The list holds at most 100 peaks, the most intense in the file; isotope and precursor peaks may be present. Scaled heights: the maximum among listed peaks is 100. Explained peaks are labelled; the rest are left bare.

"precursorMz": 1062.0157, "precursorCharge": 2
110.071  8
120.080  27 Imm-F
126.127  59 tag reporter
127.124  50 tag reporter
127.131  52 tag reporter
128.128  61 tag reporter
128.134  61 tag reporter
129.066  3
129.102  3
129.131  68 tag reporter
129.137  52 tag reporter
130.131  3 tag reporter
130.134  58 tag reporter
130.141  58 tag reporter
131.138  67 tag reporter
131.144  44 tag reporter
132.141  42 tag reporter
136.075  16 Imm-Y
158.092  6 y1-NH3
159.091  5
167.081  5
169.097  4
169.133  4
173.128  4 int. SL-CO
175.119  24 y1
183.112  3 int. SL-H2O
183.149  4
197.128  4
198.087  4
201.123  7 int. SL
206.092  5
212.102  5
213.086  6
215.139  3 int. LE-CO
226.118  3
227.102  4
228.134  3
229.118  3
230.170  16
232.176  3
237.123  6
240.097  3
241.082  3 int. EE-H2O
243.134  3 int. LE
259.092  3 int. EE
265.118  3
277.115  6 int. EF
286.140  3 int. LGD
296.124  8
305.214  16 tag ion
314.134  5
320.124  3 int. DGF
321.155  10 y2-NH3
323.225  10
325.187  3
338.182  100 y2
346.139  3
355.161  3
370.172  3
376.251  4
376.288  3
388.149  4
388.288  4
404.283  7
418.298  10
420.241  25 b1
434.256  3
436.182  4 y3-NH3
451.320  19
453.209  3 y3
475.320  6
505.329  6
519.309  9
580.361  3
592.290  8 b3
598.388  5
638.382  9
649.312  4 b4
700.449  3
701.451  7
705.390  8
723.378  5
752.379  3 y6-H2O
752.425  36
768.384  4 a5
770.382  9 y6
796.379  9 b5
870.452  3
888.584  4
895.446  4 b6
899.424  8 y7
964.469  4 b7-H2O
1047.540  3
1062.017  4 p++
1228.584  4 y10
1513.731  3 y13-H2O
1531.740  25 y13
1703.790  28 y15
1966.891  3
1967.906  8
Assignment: [+304.2071]-N[+0.9840]GDGFVSLEEFLGDYR
Probability: 99%
Modified residues: a TMTpro tag on the N-terminus and deamidation on N1; Molecular formula: C89[13C]7H140N20[15N]2O32; Calculated mass: 2122.0180 Da; Precursor error: -0.5 ppm; Cleavages seen: 10 of 15; Protein match: Reticulocalbin-2 (Rcn2, Q8BP92); Precursor neutral mass: 2122.017 Da; Order not shown by the fragments: G2-D3, S7-E9, F11-G13

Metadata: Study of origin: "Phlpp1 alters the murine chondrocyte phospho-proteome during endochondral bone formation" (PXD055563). The biological source of the sample is Mus musculus. Conditions of this sample: material: chondrocytes; extract: total protein (unenriched); fraction: 08. Protease used: trypsin. The experiment used Orbitrap Fusion Lumos as its mass spectrometer.